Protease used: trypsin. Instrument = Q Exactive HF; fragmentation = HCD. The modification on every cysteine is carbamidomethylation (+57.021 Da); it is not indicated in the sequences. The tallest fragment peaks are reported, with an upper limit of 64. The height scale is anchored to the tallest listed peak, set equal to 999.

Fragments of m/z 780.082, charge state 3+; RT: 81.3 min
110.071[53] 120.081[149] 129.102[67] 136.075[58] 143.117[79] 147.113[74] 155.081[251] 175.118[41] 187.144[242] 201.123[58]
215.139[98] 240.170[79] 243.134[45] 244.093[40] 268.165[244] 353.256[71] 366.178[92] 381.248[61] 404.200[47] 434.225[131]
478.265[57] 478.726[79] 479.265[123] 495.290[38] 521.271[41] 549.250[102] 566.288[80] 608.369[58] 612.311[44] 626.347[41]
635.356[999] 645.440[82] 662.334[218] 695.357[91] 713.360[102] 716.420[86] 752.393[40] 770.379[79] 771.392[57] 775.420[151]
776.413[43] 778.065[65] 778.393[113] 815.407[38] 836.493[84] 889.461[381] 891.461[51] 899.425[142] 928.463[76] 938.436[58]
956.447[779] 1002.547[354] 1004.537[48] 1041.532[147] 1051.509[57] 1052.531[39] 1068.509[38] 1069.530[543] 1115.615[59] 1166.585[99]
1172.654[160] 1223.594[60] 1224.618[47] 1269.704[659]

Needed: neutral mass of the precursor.
2337.224 Da, obtained as 3 × (m/z − 1.00728).

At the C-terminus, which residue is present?
It is lysine (K).

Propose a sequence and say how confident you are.
IDHLSFGEGIPGIINLLDGTEK
Confidence in the match: 99%

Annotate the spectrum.
110.071 -> imm(H); 120.081 -> imm(F); 129.102 -> y1-H2O+; 147.113 -> y1+; 155.081 -> PG internal; 201.123 -> a2+; 244.093 -> GEG internal; 268.165 -> GIP internal; 366.178 -> b3+; 381.248 -> IPGI internal; 434.225 -> y4+; 478.726 -> b9++; 479.265 -> b4+; 495.290 -> PGIIN internal; 549.250 -> y5+; 566.288 -> b5+; 612.311 -> b12++; 626.347 -> y12-H2O++; 635.356 -> y12++; 662.334 -> y6+; 695.357 -> b6-H2O+; 713.360 -> b6+; 770.379 -> b7+; 775.420 -> y7+; 776.413 -> y15-NH3++; 889.461 -> y8+; 899.425 -> b8+; 938.436 -> b9-H2O+; 956.447 -> b9+; 1002.547 -> y9+; 1041.532 -> a10+; 1051.509 -> b10-H2O+; 1069.530 -> b10+; 1166.585 -> b11+; 1172.654 -> y11+; 1223.594 -> b12+; 1269.704 -> y12+

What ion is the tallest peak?
The peak at m/z 635.356 comes from y12++, that is, the last 12 residues (PGIINLLDGTEK), charge 2+.

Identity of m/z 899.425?
m/z 899.425, ion b8+, the first 8 residues (IDHLSFGE), charge 1+.

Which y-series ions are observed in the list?
y1, y4, y5, y6, y7, y8, y9, y11 and y12.